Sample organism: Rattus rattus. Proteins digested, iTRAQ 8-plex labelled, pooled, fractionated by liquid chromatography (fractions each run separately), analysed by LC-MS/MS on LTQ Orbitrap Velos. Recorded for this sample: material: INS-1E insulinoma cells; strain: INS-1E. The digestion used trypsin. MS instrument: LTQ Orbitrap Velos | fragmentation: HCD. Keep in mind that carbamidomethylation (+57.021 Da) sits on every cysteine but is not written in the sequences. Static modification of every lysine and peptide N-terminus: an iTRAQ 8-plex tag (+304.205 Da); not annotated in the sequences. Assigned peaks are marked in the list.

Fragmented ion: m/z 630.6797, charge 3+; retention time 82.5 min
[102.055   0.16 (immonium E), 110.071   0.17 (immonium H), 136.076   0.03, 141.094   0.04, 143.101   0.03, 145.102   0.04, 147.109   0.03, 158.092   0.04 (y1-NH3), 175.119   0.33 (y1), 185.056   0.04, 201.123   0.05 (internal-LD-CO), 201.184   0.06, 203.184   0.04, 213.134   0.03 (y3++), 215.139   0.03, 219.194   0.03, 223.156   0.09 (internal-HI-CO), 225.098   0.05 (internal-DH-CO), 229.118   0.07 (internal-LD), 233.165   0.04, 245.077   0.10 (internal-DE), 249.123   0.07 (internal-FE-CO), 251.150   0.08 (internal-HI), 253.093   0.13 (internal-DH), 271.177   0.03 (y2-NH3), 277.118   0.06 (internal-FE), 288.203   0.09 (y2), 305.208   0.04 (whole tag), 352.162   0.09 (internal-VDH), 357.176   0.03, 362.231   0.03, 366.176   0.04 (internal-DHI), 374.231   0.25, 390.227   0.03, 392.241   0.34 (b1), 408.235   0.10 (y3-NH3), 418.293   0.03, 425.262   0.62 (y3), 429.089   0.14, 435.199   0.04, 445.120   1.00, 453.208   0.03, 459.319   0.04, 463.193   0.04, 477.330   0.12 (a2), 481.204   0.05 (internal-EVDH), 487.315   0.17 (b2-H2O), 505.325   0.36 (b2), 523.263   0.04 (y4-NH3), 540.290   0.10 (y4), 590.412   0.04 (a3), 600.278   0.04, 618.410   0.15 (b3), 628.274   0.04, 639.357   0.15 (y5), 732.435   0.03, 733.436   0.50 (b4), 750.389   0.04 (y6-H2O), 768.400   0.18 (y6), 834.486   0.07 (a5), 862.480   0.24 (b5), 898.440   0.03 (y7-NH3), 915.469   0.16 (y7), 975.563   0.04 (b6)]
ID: SLLDELFEVDHIR [almost certain, 99%]
Modified residues: only the fixed ones | Elemental formula: C78[13C]7H136N21[15N]O26 | Precursor mass error: -1.5 ppm | Bond coverage: 12 of 12 | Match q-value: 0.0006 | From protein: Sterol O-acyltransferase 1 (Soat1, O70536) | Residues whose order the peaks leave open: none